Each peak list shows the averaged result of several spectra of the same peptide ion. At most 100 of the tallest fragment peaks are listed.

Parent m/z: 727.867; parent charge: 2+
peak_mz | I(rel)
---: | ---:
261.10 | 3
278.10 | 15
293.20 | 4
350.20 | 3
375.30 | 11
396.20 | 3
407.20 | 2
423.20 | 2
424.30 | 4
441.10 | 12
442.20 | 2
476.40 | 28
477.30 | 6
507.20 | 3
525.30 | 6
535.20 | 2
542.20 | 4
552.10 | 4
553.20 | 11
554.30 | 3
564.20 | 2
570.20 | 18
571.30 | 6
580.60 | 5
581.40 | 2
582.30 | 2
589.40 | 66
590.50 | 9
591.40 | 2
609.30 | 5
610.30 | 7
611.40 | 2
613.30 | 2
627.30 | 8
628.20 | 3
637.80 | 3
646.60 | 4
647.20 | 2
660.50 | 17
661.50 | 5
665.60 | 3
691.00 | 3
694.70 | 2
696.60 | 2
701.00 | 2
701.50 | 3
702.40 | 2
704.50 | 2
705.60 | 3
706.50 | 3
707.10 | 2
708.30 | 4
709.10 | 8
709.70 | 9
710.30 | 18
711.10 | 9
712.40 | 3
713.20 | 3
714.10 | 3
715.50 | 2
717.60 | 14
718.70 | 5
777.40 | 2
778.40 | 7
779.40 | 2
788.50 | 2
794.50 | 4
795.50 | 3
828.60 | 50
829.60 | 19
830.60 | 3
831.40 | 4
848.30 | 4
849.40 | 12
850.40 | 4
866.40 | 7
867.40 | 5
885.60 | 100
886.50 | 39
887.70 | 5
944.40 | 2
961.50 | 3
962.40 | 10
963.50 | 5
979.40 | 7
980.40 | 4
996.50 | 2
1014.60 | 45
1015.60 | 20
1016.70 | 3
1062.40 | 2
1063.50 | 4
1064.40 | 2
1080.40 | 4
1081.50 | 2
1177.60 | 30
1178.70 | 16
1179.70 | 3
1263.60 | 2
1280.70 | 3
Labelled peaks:
| m/z | ion |
|---|---|
| 261.10 | b2-NH3+ |
| 278.10 | b2+ |
| 375.30 | y3+ |
| 423.20 | b3-H2O+ |
| 424.30 | b3-NH3+ |
| 441.10 | b3+ |
| 442.20 | b3+ 13C |
| 476.40 | y4+ |
| 477.30 | y4+ 13C |
| 542.20 | a4+ |
| 553.20 | b4-NH3+ |
| 554.30 | b4-NH3+ 13C |
| 570.20 | b4+ |
| 571.30 | b4+ 13C |
| 589.40 | y5+ |
| 590.50 | y5+ 13C |
| 609.30 | b5-H2O+ |
| 610.30 | b5-NH3+ |
| 611.40 | b5-NH3+ 13C |
| 627.30 | b5+ |
| 628.20 | b5+ 13C |
| 660.50 | y6+ |
| 661.50 | y6+ 13C |
| 777.40 | b7-H2O+ |
| 778.40 | b7-NH3+ |
| 779.40 | b7-NH3+ 13C |
| 828.60 | y8+ |
| 829.60 | y8+ 13C |
| 849.40 | b8-NH3+ |
| 850.40 | b8-NH3+ 13C |
| 866.40 | b8+ |
| 885.60 | y9+ |
| 886.50 | y9+ 13C |
| 961.50 | b9-H2O+ |
| 962.40 | b9-NH3+ |
| 963.50 | b9-NH3+ 13C |
| 979.40 | b9+ |
| 980.40 | b9+ 13C |
| 996.50 | y10-H2O+ |
| 1014.60 | y10+ |
| 1015.60 | y10+ 13C |
| 1062.40 | b10-H2O+ |
| 1063.50 | b10-NH3+ |
| 1064.40 | b10-NH3+ 13C |
| 1080.40 | b10+ |
| 1081.50 | b10+ 13C |
| 1177.60 | y11+ |
| 1178.70 | y11+ 13C |
| 1263.60 | b12-NH3+ |
| 1280.70 | b12+ |
Best match: YNYEGPAALTSLR (confident)
Calculated monoisotopic mass: 1453.7201 Da | Explained intensity: 77% | Bond coverage: 9 of 12

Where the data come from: The sample originates from Rattus norvegicus. MS2 fragmentation method: CID. Low-resolution MS/MS; allow 0.5 m/z on fragment masses.